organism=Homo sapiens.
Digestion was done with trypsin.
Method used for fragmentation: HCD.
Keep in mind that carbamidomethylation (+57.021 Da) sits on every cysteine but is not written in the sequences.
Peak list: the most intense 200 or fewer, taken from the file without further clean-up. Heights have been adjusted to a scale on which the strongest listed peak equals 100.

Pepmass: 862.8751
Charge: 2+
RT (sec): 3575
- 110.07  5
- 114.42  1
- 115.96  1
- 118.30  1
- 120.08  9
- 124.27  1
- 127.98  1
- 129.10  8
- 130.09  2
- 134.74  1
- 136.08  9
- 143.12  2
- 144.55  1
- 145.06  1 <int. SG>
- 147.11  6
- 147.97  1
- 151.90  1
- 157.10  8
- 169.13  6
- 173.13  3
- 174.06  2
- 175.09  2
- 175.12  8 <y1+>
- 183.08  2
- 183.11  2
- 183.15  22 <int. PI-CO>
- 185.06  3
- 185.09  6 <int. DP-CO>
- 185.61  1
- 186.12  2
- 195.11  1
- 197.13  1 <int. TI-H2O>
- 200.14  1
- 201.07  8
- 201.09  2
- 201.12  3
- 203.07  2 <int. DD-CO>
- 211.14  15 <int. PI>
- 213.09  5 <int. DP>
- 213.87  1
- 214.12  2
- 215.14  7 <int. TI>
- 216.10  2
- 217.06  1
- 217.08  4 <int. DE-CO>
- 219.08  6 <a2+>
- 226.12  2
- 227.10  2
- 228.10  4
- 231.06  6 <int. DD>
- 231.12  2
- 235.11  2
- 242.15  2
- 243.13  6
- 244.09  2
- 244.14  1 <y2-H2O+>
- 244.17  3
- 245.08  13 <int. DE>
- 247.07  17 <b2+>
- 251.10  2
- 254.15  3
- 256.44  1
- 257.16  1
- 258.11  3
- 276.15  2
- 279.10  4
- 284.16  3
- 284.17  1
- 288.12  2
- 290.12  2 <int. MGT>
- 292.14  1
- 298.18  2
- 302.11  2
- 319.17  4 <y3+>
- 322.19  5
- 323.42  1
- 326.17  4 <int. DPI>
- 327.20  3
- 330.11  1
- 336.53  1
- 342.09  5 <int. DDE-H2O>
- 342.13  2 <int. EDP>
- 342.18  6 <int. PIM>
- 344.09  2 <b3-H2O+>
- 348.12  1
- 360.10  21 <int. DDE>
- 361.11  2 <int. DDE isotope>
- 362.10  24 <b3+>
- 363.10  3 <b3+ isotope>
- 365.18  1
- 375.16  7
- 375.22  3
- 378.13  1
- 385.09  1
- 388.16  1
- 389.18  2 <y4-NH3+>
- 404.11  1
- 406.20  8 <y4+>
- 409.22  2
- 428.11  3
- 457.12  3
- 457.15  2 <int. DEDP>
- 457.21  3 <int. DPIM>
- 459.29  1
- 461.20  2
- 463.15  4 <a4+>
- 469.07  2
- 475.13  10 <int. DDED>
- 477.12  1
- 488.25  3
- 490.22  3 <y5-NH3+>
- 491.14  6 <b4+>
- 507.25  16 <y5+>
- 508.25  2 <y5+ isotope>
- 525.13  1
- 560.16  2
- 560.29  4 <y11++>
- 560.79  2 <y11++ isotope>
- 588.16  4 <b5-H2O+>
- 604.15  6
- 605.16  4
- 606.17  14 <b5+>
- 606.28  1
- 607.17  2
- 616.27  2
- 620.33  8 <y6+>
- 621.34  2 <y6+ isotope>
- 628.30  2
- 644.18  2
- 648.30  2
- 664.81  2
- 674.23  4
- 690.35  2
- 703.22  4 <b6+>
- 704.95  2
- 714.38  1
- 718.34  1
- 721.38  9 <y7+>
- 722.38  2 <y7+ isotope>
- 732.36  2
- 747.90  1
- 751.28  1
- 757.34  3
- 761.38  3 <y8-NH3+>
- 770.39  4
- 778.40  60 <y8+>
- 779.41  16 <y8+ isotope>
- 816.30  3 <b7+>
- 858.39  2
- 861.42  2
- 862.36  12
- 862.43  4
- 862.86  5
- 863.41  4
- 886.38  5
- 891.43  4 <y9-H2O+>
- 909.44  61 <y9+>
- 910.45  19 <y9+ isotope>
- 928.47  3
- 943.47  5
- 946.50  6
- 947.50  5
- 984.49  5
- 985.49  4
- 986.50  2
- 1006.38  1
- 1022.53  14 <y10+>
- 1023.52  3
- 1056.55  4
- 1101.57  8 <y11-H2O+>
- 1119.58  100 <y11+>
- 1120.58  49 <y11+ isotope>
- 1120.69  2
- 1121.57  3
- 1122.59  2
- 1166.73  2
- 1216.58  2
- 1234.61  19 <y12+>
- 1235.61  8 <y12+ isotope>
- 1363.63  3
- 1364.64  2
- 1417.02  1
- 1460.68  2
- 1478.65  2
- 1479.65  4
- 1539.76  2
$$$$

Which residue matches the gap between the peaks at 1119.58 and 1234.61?
The residue mass of aspartate (D) is 115.03, which matches the gap of 115.03.

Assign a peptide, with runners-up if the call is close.
MDDEDPIMGTITSGSR
P(correct): 99%

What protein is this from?
Sialic acid-binding Ig-like lectin 5 (SIGLEC5, O15389), residues 476 to 491.

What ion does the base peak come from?
The signal at m/z 1119.58 is annotated y11+: the last 11 residues (PIMGTITSGSR), charge 1+.